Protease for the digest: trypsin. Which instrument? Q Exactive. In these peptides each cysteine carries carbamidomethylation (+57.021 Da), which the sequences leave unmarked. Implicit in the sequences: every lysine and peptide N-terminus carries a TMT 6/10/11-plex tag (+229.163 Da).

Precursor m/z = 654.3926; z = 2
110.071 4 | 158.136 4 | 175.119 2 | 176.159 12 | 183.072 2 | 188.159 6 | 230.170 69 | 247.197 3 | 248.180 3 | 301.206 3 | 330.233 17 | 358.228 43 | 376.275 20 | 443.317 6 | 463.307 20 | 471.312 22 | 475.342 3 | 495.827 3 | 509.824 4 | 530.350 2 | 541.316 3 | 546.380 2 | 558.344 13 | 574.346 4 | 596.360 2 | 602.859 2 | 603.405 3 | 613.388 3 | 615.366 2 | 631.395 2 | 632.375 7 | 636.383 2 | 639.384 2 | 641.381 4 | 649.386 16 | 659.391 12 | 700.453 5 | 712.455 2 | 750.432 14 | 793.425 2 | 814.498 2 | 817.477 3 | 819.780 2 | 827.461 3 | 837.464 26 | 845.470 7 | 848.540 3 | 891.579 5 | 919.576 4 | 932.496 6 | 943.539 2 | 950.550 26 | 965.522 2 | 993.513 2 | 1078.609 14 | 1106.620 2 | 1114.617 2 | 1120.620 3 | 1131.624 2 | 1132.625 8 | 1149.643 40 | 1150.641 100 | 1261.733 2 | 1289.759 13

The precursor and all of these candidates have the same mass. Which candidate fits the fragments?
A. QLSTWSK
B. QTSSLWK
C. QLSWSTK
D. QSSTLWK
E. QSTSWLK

Answer: A
Counting the matched b and y ions gives 12 for A, 4 for B, 8 for C, 4 for D and 4 for E.

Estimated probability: 0.99
Annotated peaks:
- cleaved tag, 230.170
- b1, 358.228
- y5, 837.464
- y6, 950.550
- b2, 471.312
- y1, 376.275
- y2, 463.307
- a1, 330.233
- y3, 649.386
- y4, 750.432
- b3, 558.344
- b4, 659.391
- b5, 845.470
- a2, 443.317
- b6, 932.496
- b4-H2O, 641.381
- a5, 817.477
- b3-NH3, 541.316
- b5-H2O, 827.461
- a3, 530.350
- a4, 631.395